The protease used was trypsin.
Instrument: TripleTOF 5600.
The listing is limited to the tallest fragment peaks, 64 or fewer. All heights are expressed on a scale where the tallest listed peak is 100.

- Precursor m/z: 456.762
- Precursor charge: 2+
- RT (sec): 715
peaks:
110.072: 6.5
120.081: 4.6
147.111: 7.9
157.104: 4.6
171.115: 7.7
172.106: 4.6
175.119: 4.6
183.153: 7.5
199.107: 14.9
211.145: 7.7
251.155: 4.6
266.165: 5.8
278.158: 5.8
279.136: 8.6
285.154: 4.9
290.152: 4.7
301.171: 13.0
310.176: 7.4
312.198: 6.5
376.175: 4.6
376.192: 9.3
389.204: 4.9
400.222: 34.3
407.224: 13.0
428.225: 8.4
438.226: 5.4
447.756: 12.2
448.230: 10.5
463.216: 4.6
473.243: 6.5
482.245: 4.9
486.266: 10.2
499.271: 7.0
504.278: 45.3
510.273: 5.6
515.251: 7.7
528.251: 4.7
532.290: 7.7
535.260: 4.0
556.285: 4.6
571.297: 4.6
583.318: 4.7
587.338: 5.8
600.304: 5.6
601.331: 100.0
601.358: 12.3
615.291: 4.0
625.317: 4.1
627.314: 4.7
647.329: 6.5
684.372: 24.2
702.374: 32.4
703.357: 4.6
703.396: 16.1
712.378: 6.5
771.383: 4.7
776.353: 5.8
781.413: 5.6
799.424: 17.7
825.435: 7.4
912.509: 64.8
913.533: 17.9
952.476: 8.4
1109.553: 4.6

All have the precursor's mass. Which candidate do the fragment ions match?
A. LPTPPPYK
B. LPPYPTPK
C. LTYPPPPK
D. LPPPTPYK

Best fit: A

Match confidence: confident
Peak labels: 147.11 y1; 310.18 y2; 407.22 y3; 504.28 y4; 601.33 y5; 301.17 y5++; 702.37 y6; 799.42 y7; 400.22 y7++; 211.15 b2; 486.27 y4-H2O; 684.37 y6-H2O; 781.41 y7-H2O; 447.76 precursor-H2O++; 912.51 precursor; 199.11 internal PT